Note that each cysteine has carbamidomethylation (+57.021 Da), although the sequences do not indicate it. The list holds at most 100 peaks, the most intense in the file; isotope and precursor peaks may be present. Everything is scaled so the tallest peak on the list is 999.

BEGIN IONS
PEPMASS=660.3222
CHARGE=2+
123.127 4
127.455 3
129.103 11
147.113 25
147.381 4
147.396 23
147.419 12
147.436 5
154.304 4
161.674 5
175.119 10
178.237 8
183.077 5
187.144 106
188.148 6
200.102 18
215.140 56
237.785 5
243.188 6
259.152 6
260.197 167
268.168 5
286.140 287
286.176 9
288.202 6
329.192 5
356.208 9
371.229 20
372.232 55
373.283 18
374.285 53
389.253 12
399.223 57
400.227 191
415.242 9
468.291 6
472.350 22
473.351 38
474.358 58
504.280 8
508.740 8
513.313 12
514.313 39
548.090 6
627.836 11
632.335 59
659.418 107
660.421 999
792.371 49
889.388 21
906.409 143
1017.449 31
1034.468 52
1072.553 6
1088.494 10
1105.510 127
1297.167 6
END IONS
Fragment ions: 175.119 is y1, 288.202 is y2, 389.253 is y3, 504.280 is y4, 632.335 is y6, 792.371 is y7, 906.409 is y8, 1034.468 is y9, 1105.510 is y10, 215.140 is b2, 286.176 is b3, 889.388 is y8-NH3, 1017.449 is y9-NH3, 508.740 is y9-H2O^2, 1088.494 is y10-NH3, 268.168 is b3-H2O, 187.144 is a2, 188.148 is a2+i
Proposed peptide: TLAQNCGAN(deam)TIR
Certainty: 0.99
Chemical formula: C52H90N18O20S
Intensity explained: 24%
Bond coverage: 9 of 11
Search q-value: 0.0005
Precursor neutral mass: 1318.630 Da
Order not shown by the fragments: T1-L2, G7-A8

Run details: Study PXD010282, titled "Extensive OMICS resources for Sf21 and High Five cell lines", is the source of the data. The study covers Spodoptera frugiperda and Trichoplusia ni. The digesting enzyme was trypsin. Note that fragments of known charge are reported as if singly charged.